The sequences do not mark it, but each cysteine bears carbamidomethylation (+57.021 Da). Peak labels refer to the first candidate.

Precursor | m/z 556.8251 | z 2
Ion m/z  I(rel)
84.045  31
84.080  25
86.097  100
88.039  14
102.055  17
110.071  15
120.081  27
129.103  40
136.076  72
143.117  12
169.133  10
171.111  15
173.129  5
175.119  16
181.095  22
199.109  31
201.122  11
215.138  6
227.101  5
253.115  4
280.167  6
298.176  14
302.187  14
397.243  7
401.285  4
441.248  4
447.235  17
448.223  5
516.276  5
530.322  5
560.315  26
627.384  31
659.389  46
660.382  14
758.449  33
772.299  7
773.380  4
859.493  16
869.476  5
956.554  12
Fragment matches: 86.097 [Imm-L/I] | 659.389 [y(6)] | 129.103 [a(2)] | 758.449 [y(7)] | 199.109 [int. PT] | 84.045 [Imm-Q-NH3] | 560.315 [y(5)] | 447.235 [y(4)] | 859.493 [y(8)] | 175.119 [y(1)] | 171.111 [int. PT-CO] | 298.176 [int. VPT] | 956.554 [y(9)] | 201.122 [int. TV] | 397.243 [int. VPTV] | 280.167 [int. VPT-H2O] | 173.129 [int. TV-CO]
Proposed sequence: GVPTVVISQGR - 0.99
Theoretical neutral mass: 1111.6350 Da | Matched intensity: 56% | Cleavages seen: 7 of 10 | Taxon: Mus musculus | Neutral mass: 1111.636 Da | Residues whose order the peaks leave open: G1-V2, S8-G10

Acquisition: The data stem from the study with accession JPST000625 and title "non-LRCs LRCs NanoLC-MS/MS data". The material is from Mus musculus. Proteome comparison of slowly dividing versus rapidly dividing embryonic neural progenitor cells from mouse lateral ganglionic eminence. H2B-GFP label retention after a single doxycycline pulse at E9.5 was used to sort CD133+CD24– progenitors at E17.5 into GFP++ (slowly dividing), GFP+ and GFP– (rapidly dividing) fractions. Sample details: material: neural progenitor cells (CD133+CD24–), lateral ganglionic eminence; genotype: Tet-on H2B-GFP transgenic; treatment: doxycycline pulse at E9.5; time: embryonic day 17.5. The protein sample was treated with trypsin for digestion. Tandem mass spectra were obtained on Q Exactive.